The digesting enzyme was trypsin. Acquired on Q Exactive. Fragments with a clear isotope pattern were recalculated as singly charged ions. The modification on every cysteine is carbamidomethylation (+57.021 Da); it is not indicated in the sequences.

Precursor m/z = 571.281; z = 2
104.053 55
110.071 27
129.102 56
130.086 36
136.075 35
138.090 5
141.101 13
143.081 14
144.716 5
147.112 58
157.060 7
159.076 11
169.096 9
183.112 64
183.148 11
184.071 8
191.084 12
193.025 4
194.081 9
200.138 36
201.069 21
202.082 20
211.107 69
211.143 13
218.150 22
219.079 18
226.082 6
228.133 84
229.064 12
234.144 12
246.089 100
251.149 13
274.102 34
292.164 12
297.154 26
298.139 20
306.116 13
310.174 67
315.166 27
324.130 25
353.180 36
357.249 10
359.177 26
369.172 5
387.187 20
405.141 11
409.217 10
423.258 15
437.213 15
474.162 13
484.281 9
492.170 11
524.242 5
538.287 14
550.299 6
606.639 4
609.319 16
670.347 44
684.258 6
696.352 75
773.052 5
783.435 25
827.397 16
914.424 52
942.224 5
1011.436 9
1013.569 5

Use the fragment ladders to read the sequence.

A neutral mass of 1140.547 Da follows from the precursor at m/z 571.281 with charge 2+.

y ladder, starting at 19.018 for water plus a proton, read from the C-terminus:
y1 147.112: +128.094 = K
y2 310.174: +163.062 = Y
y3 423.258: +113.084 = L/I
y4 538.287: +115.029 = D
y5 609.319: +71.032 = A
y6 696.352: +87.033 = S
y7 827.397: +131.045 = M
y8 914.424: +87.027 = S
Subtract the last y ion from the whole peptide (MH+): 227.13 = perhaps A + R, or L/I + N, or Q + V (order unknown)

b ladder (N-terminus first), start = proton (1.007):
b2 228.133: +227.126 = perhaps A + R, or L/I + N, or Q + V (order unknown)
b3 315.166: +87.033 = S

Result: <227.126>SMSADLYK, incomplete where a mass is shown. L is written for L/I.

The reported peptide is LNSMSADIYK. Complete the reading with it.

LN accounts for the 227.126 gap (calc. 227.127).
Total: 1140.549 Da calculated, 1140.547 Da from the precursor.

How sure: confident
Fragment assignments:
b(2) 228.133
y(6) 696.352
b(2)-NH3 211.107
y(2) 310.174
y(1) 147.112
y(1)-H2O 129.102
imm. M 104.053
y(8) 914.424
a(2) 200.138
y(1)-NH3 130.086
imm. Y 136.075
internal SAD 274.102
b(3) 315.166
b(3)-H2O 297.154
internal SM-H2O 201.069
internal SADI 387.187
internal NS 202.082
b(3)-NH3 298.139
internal SM 219.079
y(7) 827.397
y(5) 609.319
y(3) 423.258
y(4) 538.287
y(2)-H2O 292.164
internal SM-CO 191.084
internal MSAD 405.141
internal SA 159.076
y(9)-NH3 1011.436
internal NS-H2O 184.071